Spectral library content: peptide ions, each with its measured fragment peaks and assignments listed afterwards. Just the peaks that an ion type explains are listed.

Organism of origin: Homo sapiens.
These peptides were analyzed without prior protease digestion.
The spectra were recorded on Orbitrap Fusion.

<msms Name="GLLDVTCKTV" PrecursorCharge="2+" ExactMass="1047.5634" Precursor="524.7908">
<mz>84.080 86.096 118.086 143.118 171.112 201.123 219.134 284.197 347.227 399.224 439.737 450.236 470.294 498.294 551.285 650.355 765.381 878.466</mz>
<intensity>143 999 145 280 112 78 57 55 29 47 66 45 34 68 145 112 302 116</intensity>
<assignment>"immonium K-NH3" "immonium L/I" "y1" "a2" "b2" "y2-H2O" "y2" "b3" "y3" "b4" "y8++" "y4" "a5" "b5" "y5" "y6" "y7" "y8"</assignment>
</msms>
Probability correct: 0.99

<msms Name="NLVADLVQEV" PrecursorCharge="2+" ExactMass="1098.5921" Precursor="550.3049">
<mz>84.044 86.097 101.071 118.087 200.141 228.136 229.120 247.131 286.140 327.206 357.178 375.192 399.224 513.272 626.354 725.424 853.481 872.475 982.526</mz>
<intensity>78 999 116 290 342 254 339 198 49 210 91 143 62 91 243 262 123 100 408</intensity>
<assignment>"immonium E-H2O" "immonium L/I" "immonium Q" "y1" "a2" "b2" "y2-H2O" "y2" "int. VAD" "b3" "y3-H2O" "y3" "int. LVAD" "b5" "b6" "b7" "b8" "y8" "b9"</assignment>
</msms>
Probability correct: 0.95

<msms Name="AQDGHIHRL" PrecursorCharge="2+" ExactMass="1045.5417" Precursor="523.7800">
<mz>110.071 183.076 200.102 288.203 366.715 424.231 425.261 458.230 509.208 538.344 732.424 847.450 957.493 1046.547</mz>
<intensity>24 14 11 13 12 10 35 15 15 36 44 76 17 999</intensity>
<assignment>"immonium H" "b2-NH3" "b2" "y2" "y6++" "y7++" "y3" "b8++" "b5" "y4" "y6" "y7" "y8-H2O" "precursor"</assignment>
</msms>
Probability correct: 0.99

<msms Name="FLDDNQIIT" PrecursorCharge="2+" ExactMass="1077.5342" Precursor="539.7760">
<mz>84.045 86.097 87.056 88.040 101.071 102.055 120.066 120.082 199.182 215.141 227.178 231.063 233.152 233.167 242.152 243.111 261.162 345.107 356.195 358.139 376.190 471.224 473.167 491.218 530.774 605.263 715.313 716.296 733.322 800.381 818.410 828.395 829.382 846.407 942.466 959.492</mz>
<intensity>123 999 14 12 105 39 229 199 31 23 25 13 151 121 164 34 52 36 14 27 33 14 61 49 60 38 16 125 327 35 47 34 162 918 92 651</intensity>
<assignment>"immonium Q-NH3" "immonium L/I" "immonium N" "immonium D" "immonium Q" "y1-H2O" "y1" "immonium F" "int. II-CO" "y2-H2O" "int. II" "int. DD" "y2" "a2" "int. QI" "int. NQ" "b2" "int. DDN" "int. NQI" "int. DNQ" "b3" "int. DNQI" "int. DDNQ" "b4" "precursor-H2O++" "b5" "b6-H2O" "b6-NH3" "b6" "y7-H2O" "a7" "b7-H2O" "b7-NH3" "b7" "b8-NH3" "b8"</assignment>
</msms>
Probability correct: 0.99